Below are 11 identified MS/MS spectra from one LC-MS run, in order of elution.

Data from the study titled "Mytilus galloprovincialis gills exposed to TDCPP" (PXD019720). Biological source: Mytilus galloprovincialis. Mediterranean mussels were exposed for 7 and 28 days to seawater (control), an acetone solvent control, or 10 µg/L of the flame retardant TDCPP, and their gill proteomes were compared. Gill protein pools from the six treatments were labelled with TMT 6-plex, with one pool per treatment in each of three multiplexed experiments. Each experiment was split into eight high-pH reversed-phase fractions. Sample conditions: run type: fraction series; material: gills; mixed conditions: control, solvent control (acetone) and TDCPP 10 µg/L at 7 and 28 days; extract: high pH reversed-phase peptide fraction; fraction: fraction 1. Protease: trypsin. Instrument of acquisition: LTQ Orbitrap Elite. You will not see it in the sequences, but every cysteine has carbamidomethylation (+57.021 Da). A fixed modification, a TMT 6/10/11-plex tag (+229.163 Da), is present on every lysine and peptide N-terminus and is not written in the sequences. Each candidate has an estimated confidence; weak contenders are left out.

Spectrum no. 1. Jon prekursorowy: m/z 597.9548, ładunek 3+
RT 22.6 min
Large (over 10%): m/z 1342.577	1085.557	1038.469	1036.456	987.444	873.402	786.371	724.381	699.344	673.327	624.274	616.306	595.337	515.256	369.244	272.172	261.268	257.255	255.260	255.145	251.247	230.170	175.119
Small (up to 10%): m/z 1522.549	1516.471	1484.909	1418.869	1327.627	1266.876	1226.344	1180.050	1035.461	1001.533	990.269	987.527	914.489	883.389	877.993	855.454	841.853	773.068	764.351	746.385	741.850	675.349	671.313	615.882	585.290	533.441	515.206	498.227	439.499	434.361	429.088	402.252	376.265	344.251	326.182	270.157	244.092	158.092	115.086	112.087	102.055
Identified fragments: 175.119 y1, 272.172 y2, 515.256 y4, 616.306 y5, 855.454 b5, 158.092 y1-NH3, 255.145 y2-NH3, 498.227 y4-NH3, 699.344 y6-CH4SO, 786.371 y7-CH4SO, 873.402 y8-CH4SO, 987.444 y9-CH4SO, 595.337 b3-NH3, 724.381 b4-NH3, 102.055 imm(E), 112.087 imm(R-NH3), 230.170 intact tag
Proposed sequence: RPEENSSM[Oxidation]TNEPR
Certainty: high
Lower-ranked matches: nothing close
Intensity explained: 44%
Backbone bonds with an ion: 5 of 12
Order taken from the database: R1-N5, S6-M8, N10-E11

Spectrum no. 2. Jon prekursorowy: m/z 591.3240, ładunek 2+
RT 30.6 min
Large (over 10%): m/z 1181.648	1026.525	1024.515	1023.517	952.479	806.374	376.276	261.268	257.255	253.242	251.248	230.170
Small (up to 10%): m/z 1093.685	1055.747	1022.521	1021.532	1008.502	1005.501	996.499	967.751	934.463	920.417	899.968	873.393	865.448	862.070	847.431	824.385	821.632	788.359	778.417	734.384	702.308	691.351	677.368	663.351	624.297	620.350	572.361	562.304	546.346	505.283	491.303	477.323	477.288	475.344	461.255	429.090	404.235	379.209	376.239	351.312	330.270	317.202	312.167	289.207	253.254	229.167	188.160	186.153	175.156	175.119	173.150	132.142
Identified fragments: 376.276 y1, 491.303 y2, 620.350 y3, 677.368 y4, 778.417 y5, 865.448 y6, 317.202 b1, 404.235 b2, 505.283 b3, 562.304 b4, 691.351 b5, 806.374 b6, 847.431 y6-H2O, 788.359 b6-H2O, 289.207 a1, 376.239 a2, 477.288 a3, 663.351 a5, 1181.648 precursor, 230.170 intact tag
Proposed sequence: SSTGEDK
Certainty: high
Lower-ranked matches: nothing close
Intensity explained: 23%
Backbone bonds with an ion: 6 of 6
Order taken from the database: none

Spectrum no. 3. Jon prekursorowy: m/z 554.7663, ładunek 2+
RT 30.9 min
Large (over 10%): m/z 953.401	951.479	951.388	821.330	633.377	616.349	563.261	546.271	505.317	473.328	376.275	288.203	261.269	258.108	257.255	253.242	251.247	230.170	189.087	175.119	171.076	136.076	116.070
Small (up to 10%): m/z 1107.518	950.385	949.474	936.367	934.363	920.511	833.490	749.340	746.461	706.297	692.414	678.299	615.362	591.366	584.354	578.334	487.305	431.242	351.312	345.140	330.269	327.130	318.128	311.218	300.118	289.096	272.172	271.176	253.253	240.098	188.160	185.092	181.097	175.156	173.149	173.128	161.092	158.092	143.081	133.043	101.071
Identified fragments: 175.119 y1, 288.203 y2, 563.261 y4, 431.242 b2, 546.271 b3, 706.297 b4, 821.330 b5, 158.092 y1-NH3, 271.176 y2-NH3, 133.043 imm(C(cam)), 230.170 intact tag
Proposed sequence: SNDCDIR
Certainty: very high
Lower-ranked matches: nothing close
Intensity explained: 25%
Backbone bonds with an ion: 5 of 6
Order taken from the database: S1-N2

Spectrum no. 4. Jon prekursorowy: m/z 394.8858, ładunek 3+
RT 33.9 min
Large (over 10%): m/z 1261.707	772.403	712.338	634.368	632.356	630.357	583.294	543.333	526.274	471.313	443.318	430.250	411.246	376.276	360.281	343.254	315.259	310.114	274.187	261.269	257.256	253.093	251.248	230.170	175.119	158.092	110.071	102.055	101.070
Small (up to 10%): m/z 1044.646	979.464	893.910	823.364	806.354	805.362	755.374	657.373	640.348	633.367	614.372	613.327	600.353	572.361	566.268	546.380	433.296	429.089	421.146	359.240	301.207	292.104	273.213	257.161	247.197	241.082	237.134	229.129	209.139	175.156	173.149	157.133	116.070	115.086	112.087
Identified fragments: 175.119 y1, 274.187 y2, 411.246 y3, 526.274 y4, 583.294 y5, 712.338 y6, 343.254 b1, 471.313 b2, 600.353 b3, 657.373 b4, 772.403 b5, 158.092 y1-NH3, 257.161 y2-NH3, 566.268 y5-NH3, 823.364 y7-NH3, 640.348 b4-NH3, 755.374 b5-NH3, 315.259 a1, 443.318 a2, 572.361 a3, 209.139 int HV-CO, 237.134 int HV, 253.093 int DH, 310.114 int GDH, 101.070 imm(Q), 102.055 imm(E), 110.071 imm(H), 112.087 imm(R-NH3), 230.170 intact tag
Proposed sequence: LQEGDHVR
Certainty: very high
Lower-ranked matches: nothing close
Intensity explained: 59%
Backbone bonds with an ion: 7 of 7
Order taken from the database: none

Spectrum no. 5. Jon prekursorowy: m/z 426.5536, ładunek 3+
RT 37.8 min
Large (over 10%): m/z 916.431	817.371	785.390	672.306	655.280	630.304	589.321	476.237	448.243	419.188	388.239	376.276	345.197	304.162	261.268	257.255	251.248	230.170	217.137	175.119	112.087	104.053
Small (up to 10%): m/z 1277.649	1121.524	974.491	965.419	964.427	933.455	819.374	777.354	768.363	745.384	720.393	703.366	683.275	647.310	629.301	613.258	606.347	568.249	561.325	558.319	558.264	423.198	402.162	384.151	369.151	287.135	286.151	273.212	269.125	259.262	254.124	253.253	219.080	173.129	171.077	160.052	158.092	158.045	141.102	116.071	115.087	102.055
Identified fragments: 175.119 y1, 304.162 y2, 419.188 y3, 933.455 y7, 345.197 b1, 476.237 b2, 589.321 b3, 703.366 b4, 974.491 b6, 158.092 y1-NH3, 286.151 y2-H2O, 287.135 y2-NH3, 402.162 y3-NH3, 558.264 y4-NH3, 672.306 y5-NH3, 785.390 y6-NH3, 916.431 y7-NH3, 448.243 a2, 561.325 a3, 1277.649 precursor, 102.055 imm(E), 104.053 imm(M), 112.087 imm(R-NH3), 230.170 intact tag
Proposed sequence: DMINRDER
Certainty: very high
Lower-ranked matches: nothing close
Intensity explained: 55%
Backbone bonds with an ion: 7 of 7
Order taken from the database: none

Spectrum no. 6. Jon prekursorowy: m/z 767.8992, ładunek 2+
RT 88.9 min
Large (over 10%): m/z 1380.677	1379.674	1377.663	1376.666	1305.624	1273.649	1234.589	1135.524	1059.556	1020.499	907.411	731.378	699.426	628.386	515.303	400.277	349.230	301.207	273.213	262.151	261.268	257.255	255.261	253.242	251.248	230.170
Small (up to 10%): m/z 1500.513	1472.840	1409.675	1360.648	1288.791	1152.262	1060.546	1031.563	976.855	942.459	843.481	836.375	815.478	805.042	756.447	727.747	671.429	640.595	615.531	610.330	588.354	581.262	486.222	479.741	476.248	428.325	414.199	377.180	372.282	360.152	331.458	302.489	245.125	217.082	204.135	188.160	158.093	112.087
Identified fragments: 262.151 y2, 377.180 y3, 476.248 y4, 836.375 y8, 907.411 y9, 1020.499 y10, 1135.524 y11, 1234.589 y12, 301.207 b1, 400.277 b2, 515.303 b3, 628.386 b4, 699.426 b5, 756.447 b6, 843.481 b7, 1059.556 b9, 1273.649 b11, 158.093 y1-NH3, 245.125 y2-NH3, 360.152 y3-NH3, 273.213 a1, 372.282 a2, 671.429 a5, 815.478 a7, 1031.563 a9, 217.082 int SE, 112.087 imm(R-NH3), 230.170 intact tag
Proposed sequence: AVDLAGSSEVDSR
Certainty: very high
Lower-ranked matches: nothing close
Intensity explained: 52%
Backbone bonds with an ion: 10 of 12
Order taken from the database: S8-E9, S12-R13

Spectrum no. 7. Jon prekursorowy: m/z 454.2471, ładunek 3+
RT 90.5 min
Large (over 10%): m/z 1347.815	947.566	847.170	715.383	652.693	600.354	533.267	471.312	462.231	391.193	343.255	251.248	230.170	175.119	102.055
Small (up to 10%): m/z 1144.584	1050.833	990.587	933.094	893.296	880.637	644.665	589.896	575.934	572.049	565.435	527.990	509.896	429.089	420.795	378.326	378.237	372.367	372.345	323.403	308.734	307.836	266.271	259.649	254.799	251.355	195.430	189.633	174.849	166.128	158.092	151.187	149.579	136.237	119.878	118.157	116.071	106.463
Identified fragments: 175.119 y1, 391.193 y3, 462.231 y4, 533.267 y5, 343.255 b1, 471.312 b2, 600.354 b3, 715.383 b4, 158.092 y1-NH3, 102.055 imm(E), 230.170 intact tag
Proposed sequence: LQEDLAASER
Certainty: very high
Lower-ranked matches: nothing close
Intensity explained: 52%
Backbone bonds with an ion: 8 of 9
Order taken from the database: S8-E9

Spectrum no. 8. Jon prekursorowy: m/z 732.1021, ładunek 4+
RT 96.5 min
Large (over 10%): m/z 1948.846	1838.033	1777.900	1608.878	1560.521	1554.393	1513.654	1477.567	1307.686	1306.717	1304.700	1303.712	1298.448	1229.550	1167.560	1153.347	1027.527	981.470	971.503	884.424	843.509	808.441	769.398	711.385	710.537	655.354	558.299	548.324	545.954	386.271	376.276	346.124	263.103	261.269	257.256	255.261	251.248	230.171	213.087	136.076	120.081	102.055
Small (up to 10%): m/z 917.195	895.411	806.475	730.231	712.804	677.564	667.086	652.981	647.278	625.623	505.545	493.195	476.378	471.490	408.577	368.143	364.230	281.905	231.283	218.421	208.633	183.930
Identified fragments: 558.299 y5, 655.354 y6, 769.398 y7, 884.424 y8, 981.470 y9, 386.271 b1, 806.475 b5, 102.055 imm(E), 120.081 imm(F), 136.076 imm(Y), 230.171 intact tag
Proposed sequence: RPPPEPTQEEFYEDPDNPPQTGR
Certainty: high
Lower-ranked matches: nothing close
Intensity explained: 26%
Backbone bonds with an ion: 7 of 22
Order taken from the database: P2-E5, P6-D14, P19-R23

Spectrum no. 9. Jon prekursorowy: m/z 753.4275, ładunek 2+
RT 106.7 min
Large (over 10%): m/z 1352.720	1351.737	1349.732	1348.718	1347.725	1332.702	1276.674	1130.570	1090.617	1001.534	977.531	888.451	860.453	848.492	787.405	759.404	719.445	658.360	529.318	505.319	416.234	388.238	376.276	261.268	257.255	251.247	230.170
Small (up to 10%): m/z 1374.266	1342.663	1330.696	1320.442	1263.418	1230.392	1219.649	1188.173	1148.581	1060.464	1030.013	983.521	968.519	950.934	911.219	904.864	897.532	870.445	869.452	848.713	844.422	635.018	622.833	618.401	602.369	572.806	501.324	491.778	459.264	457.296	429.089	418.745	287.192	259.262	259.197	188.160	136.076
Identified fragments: 376.276 y1, 505.319 y2, 618.401 y3, 719.445 y4, 848.492 y5, 977.531 y6, 1090.617 y7, 1219.649 y8, 287.192 b1, 416.234 b2, 529.318 b3, 658.360 b4, 787.405 b5, 888.451 b6, 1001.534 b7, 1130.570 b8, 870.445 b6-H2O, 983.521 b7-H2O, 259.197 a1, 388.238 a2, 501.324 a3, 759.404 a5, 860.453 a6, 230.170 intact tag
Proposed sequence: GELEETIEK
Certainty: very high
Lower-ranked matches: nothing close
Intensity explained: 38%
Backbone bonds with an ion: 8 of 8
Order taken from the database: none

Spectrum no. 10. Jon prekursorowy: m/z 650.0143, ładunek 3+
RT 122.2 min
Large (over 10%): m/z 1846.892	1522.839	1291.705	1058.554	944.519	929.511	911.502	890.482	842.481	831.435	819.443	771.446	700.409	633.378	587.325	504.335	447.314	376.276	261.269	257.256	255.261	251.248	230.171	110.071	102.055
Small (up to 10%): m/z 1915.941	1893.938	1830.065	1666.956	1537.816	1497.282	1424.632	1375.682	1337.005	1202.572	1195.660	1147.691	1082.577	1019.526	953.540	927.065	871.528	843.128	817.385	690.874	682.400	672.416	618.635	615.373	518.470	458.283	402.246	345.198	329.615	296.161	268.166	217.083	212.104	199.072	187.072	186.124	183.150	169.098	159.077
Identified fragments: 376.276 y1, 447.314 y2, 504.335 y3, 633.378 y4, 819.443 y6, 890.482 y7, 1019.526 y8, 345.198 b1, 458.283 b2, 587.325 b3, 700.409 b4, 771.446 b5, 842.481 b6, 929.511 b7, 1058.554 b8, 615.373 y4-H2O, 682.400 b4-H2O, 911.502 b7-H2O, 672.416 a4, 159.077 int AS, 187.072 int GE, 199.072 int SE-H2O, 217.083 int SE, 102.055 imm(E), 230.171 intact tag
Proposed sequence: DLELAASEAGEEGAK
Certainty: very high
Lower-ranked matches: nothing close
Intensity explained: 64%
Backbone bonds with an ion: 13 of 14
Order taken from the database: G10-E11

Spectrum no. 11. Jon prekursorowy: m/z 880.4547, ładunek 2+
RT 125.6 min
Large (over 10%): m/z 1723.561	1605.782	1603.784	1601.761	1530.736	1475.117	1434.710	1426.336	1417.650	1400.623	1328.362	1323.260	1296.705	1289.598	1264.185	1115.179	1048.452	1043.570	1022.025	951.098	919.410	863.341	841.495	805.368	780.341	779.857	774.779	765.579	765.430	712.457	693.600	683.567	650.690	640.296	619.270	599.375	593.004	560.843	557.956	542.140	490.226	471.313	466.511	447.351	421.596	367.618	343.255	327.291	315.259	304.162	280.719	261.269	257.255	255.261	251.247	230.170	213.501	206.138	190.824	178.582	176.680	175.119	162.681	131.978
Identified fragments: 175.119 y1, 304.162 y2, 490.226 y4, 619.270 y5, 805.368 y7, 919.410 y8, 1048.452 y9, 1289.598 y11, 1417.650 y12, 343.255 b1, 471.313 b2, 599.375 b3, 712.457 b4, 841.495 b5, 1400.623 y12-NH3, 315.259 a1, 230.170 intact tag
Proposed sequence: LQQLENSVEGEER
Certainty: very high
Lower-ranked matches: nothing close
Intensity explained: 31%
Backbone bonds with an ion: 10 of 12
Order taken from the database: S7-V8, G10-E11